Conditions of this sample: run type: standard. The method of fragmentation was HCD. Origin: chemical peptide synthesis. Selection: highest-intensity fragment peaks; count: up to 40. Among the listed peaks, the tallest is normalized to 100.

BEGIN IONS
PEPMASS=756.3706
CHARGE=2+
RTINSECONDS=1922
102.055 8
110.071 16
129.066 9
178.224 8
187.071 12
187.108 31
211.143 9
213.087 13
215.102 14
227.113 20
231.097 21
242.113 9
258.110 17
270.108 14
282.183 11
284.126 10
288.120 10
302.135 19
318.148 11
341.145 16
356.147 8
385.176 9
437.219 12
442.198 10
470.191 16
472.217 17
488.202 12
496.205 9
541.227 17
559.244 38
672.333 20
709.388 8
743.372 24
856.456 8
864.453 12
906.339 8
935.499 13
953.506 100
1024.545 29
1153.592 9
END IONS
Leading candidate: AGETEAPISALSSAHA, 98%
Calculated mass: 1510.7264 Da
Precursor error: +0.2 ppm
Share of listed intensity explained: 74%
Backbone bonds with an ion: 9 of 15
Order not shown by the fragments: A1-G2, S9-L11, S12-A14, H15-A16
Identified fragments:
102.055 imm E
110.071 imm H
129.066 b2
187.071 GE internal
211.143 PI internal
213.087 ET-H2O internal
227.113 y2
231.097 ET internal
258.110 b3
270.108 GET-H2O internal
282.183 API internal
284.126 TEA-H2O internal
288.120 GET internal
302.135 TEA internal
341.145 b4-H2O
470.191 b5-H2O
472.217 y5
488.202 b5
541.227 b6-H2O
559.244 b6
743.372 y8
856.456 y9
935.499 y10-H2O
953.506 y10
1024.545 y11
1153.592 y12